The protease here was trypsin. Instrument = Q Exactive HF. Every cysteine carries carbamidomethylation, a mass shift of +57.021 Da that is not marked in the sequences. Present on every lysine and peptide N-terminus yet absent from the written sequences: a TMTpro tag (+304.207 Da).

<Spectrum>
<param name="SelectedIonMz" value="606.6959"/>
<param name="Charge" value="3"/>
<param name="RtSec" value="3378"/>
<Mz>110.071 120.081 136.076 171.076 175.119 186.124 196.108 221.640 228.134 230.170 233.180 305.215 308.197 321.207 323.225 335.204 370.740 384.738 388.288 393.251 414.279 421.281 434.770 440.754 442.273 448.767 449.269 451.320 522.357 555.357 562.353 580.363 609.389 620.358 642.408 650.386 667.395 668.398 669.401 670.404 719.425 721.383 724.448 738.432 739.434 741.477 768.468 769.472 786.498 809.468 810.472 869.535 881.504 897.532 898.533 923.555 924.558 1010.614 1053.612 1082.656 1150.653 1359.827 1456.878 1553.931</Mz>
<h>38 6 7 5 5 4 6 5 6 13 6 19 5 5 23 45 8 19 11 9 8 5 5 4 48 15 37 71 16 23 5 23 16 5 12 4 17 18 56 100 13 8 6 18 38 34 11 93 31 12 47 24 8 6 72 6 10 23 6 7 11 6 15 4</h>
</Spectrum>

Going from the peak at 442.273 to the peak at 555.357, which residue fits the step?
Taking the difference yields 113.084, in agreement with leucine or isoleucine (L/I), residue mass 113.084.

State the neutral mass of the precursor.
Taking the proton mass 1.00728 off the m/z and then multiplying by 3 gives 1817.066 Da.

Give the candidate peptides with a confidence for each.
HLNVQIAASEK
Estimated probability: 99%

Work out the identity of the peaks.
H immonium (110.071), b1++ (221.640), cleaved tag (305.215), b3++ (335.204), b4++ (384.738), a1 (414.279), b1 (442.273), b5++ (448.767), y1 (451.320), b2 (555.357), y2-H2O (562.353), y2 (580.363), y3 (667.395), b3 (669.401), y4 (738.432), b4 (768.468), y5 (809.468)

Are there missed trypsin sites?
It has none.

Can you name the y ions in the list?
y1, y2, y3, y4 and y5.